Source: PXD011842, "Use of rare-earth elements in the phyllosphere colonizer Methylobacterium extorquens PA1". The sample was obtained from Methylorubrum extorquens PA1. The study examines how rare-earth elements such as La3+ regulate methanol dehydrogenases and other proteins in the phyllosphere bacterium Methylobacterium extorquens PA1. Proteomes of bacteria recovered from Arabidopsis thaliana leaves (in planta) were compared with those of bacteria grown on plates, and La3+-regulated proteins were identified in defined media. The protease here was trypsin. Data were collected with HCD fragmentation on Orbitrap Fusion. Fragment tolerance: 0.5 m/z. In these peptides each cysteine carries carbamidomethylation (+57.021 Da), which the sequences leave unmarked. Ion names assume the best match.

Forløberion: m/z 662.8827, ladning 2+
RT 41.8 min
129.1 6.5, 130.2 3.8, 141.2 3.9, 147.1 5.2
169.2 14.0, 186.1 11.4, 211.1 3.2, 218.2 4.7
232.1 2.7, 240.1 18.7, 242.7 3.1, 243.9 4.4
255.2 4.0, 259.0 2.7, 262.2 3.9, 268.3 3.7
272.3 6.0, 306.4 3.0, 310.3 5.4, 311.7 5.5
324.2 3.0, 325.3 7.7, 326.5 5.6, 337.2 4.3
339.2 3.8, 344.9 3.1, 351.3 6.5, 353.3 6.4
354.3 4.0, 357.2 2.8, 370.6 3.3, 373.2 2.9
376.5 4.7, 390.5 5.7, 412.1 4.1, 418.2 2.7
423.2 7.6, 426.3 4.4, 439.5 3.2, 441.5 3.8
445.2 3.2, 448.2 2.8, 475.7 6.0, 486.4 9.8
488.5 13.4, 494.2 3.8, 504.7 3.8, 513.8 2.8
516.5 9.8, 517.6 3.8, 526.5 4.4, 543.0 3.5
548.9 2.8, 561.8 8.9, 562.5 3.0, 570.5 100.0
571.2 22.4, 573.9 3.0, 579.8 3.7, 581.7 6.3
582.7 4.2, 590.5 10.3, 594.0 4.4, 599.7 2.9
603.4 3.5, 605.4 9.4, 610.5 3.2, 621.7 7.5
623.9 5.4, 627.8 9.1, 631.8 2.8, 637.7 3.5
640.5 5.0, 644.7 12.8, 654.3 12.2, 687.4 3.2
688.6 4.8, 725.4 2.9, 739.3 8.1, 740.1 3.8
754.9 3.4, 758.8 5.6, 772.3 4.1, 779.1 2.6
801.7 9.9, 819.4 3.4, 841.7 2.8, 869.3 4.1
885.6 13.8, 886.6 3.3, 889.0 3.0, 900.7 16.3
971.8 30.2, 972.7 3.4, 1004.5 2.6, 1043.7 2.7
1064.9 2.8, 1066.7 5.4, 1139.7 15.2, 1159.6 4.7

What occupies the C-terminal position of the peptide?
K = lysine.

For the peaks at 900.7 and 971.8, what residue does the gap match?
Gap of 71.1 observed, consistent with residue mass 71.0 for alanine (A).

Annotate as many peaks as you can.
y1 at 147.1, y2 at 262.2, y3 at 390.5, y7 at 801.7, y8 at 900.7, y9 at 971.8, y11 at 1139.7, y11^2 at 570.5, y12^2 at 627.8, b2 at 186.1, b2-NH3 at 169.2, y4-NH3 or y9^2 at 486.4, parent-H2O^2 at 654.3, y9 13C at 972.7

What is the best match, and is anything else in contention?
ANPAAVNALLKDK, firm, 99%

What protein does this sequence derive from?
Aspartyl/glutamyl-tRNA(Asn/Gln) amidotransferase subunit B (gatB, A9VWZ8), residues 474 to 486.